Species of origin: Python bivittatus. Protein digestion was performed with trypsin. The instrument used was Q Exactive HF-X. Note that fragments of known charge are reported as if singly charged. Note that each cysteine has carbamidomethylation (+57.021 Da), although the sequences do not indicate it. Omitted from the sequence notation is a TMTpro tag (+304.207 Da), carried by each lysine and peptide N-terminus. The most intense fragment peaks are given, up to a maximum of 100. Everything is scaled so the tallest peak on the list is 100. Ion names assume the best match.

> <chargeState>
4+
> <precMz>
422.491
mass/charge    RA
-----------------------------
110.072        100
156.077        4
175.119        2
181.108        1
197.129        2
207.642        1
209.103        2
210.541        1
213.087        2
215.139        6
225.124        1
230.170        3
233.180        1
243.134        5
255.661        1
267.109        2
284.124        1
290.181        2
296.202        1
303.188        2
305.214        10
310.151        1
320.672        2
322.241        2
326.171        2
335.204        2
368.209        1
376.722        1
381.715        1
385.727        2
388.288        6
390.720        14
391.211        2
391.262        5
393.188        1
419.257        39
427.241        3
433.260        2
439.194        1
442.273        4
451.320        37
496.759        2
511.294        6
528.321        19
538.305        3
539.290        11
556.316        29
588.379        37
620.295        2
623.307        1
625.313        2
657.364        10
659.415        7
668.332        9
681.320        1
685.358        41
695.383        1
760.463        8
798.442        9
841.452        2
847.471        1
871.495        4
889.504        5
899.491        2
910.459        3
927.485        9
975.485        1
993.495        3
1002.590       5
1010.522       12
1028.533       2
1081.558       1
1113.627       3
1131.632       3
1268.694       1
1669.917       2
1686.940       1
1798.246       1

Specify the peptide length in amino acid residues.
9 residues.

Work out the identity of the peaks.
451.320 y1 +K, 588.379 y2 +H, 659.415 y3 +A, 760.463 y4 +T, 889.504 y5 +E, 1002.590 y6 +I, 1131.632 y7 +E, 1268.694 y8 +H, 419.257 b1 +N, 556.316 b2 +H, 685.358 b3 +E, 798.442 b4 +I, 927.485 b5 +E, 1028.533 b6 +T, 871.495 y5-H2O, 1113.627 y7-H2O, 538.305 b2-H2O, 539.290 b2-NH3, 668.332 b3-NH3, 390.720 b4-H2O 2+, 391.211 b4-NH3 2+, 910.459 b5-NH3, 1010.522 b6-H2O, 1081.558 b7-H2O, 391.262 a1, 528.321 a2, 657.364 a3, 899.491 a5, 1686.940 prec, 181.108 internal AH-CO, 209.103 internal AH, 215.139 internal EI-CO, 225.124 internal EI-H2O, 243.134 internal EI, 267.109 internal HE, 310.151 internal TAH, 439.194 internal ETAH, 110.072 H immonium, 305.214 whole tag

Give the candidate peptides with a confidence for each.
NHEIETAHK
Certainty: 99%

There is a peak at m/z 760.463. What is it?
The ion y4 gives the peak at m/z 760.463; it corresponds to the last 4 residues (TAHK), charge 1+.

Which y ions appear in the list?
y1, y2, y3, y4, y5, y6, y7 and y8.

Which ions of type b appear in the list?
b1, b2, b3, b4, b5 and b6.

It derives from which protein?
Low molecular weight phosphotyrosine protein phosphatase (ACP1, A0A9F2R7W3), residues 66 to 74.